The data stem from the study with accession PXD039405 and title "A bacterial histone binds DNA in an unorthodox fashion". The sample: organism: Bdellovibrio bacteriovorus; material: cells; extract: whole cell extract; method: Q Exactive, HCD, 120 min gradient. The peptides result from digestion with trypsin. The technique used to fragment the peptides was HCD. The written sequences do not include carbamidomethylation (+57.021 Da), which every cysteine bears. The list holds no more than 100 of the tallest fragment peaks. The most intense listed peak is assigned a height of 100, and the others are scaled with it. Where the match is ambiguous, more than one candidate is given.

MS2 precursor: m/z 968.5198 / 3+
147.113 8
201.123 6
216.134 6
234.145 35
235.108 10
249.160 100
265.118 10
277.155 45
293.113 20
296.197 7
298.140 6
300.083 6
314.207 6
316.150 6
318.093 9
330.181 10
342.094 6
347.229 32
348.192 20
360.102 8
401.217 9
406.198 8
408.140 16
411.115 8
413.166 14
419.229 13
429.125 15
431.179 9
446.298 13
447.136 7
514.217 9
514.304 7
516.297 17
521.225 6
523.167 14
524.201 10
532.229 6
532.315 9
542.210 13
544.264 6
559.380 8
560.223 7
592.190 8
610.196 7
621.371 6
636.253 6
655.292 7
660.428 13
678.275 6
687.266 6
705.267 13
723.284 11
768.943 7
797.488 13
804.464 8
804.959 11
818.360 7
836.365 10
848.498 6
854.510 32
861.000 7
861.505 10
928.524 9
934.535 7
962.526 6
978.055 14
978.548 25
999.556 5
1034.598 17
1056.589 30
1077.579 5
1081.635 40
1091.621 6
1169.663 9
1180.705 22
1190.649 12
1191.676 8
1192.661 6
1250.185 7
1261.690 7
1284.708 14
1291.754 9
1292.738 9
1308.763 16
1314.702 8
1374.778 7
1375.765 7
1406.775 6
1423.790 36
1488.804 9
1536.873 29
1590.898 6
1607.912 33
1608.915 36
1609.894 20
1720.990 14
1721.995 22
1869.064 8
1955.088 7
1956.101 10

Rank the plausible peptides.
IYEDDSILSFLALDQVNLGHTLVISK
Chance of being right: 0.99
Also possible: n/a

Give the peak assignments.
y1 147.113; internal SI 201.123; y2-18 216.134; y2 234.145; internal SF 235.108; a2 249.160; internal YE-28 265.118; b2 277.155; internal YE 293.113; internal SIL-18 296.197; internal DSI-18 298.140; internal DDS-18 300.083; internal SIL 314.207; internal DSI 316.150; internal DDS 318.093; internal LSF-18 330.181; internal EDD-18 342.094; y3 347.229; internal LSF 348.192; internal EDD 360.102; b3 406.198; internal YED 408.140; internal SFLA 419.229; internal DDSI 431.179; y4 446.298; internal EDDS 447.136; b4 521.225; internal YEDD 523.167; y10-18^2 532.315; y5 559.380; b5 636.253; y6 660.428; b6-18 705.267; b6 723.284; y14^2 768.943; y7 797.488; y15^2 804.464; y15^2 M+1 804.959; b7-18 818.360; b7 836.365; y8 854.510; y16^2 861.000; y16^2 M+1 861.505; y17^2 934.535; y18^2 978.055; y19^2 1034.598; y10 1081.635; y11 1180.705; y12 1308.763; y13-17 1406.775; y13 1423.790; y14 1536.873; y15-17 1590.898; y15 1607.912; y15 M+1 1608.915; y16 1720.990; y16 M+1 1721.995; y18 1955.088; y18 M+1 1956.101

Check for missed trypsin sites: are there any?
Count: 0.

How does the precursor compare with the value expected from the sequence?
The mass error is +1.6 ppm, as the calculated m/z is 968.5182.

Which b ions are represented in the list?
b2, b3, b4, b5, b6 and b7.